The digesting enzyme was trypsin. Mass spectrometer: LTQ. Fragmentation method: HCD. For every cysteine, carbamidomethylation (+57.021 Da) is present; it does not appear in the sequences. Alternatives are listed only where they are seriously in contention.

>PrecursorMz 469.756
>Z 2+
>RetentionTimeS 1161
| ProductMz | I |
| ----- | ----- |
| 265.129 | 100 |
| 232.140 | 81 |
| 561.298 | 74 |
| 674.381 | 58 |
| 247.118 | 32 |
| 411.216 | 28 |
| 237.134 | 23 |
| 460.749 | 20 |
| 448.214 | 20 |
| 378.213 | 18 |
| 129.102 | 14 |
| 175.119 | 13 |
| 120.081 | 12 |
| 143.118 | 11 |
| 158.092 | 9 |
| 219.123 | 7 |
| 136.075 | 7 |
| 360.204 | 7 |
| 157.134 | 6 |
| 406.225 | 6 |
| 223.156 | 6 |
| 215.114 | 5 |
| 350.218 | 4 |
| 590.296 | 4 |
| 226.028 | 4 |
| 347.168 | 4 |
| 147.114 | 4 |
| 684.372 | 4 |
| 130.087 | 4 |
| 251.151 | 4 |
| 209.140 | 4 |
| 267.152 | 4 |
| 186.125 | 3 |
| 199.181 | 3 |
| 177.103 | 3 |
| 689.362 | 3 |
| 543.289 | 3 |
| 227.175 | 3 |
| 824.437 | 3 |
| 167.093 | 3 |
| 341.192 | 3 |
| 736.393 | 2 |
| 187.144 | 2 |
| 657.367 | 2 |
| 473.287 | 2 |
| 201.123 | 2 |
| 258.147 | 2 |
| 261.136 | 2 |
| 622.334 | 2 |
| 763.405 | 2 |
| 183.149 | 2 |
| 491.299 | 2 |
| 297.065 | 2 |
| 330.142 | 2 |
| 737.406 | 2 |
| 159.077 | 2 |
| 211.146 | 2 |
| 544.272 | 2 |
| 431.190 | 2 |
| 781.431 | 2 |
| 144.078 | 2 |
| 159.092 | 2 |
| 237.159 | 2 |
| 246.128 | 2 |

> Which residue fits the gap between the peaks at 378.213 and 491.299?
The match is leucine or isoleucine (L/I): gap 113.086, residue mass 113.084.

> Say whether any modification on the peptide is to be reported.
Yes - formylation on the N-terminus.

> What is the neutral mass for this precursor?
By the relation M = (m/z − 1.00728) × 2, M is 937.497 Da.

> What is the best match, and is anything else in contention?
#1 [Formyl]-VHILTDGR [fairly confident]

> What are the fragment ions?
- 175.119: y1
- 232.140: y2
- 347.168: y3
- 448.214: y4
- 561.298: y5
- 674.381: y6
- 406.225: y7^2
- 265.129: b2
- 378.213: b3
- 491.299: b4
- 158.092: y1-17
- 215.114: y2-17
- 330.142: y3-17
- 431.190: y4-17
- 543.289: y5-18
- 544.272: y5-17
- 247.118: b2-18
- 360.204: b3-18
- 473.287: b4-18
- 689.362: b6-18
- 237.134: a2
- 350.218: a3
- 460.749: parent-18^2
- 199.181: IL-28 internal
- 223.156: HI-28 internal
- 227.175: IL internal
- 251.151: HI internal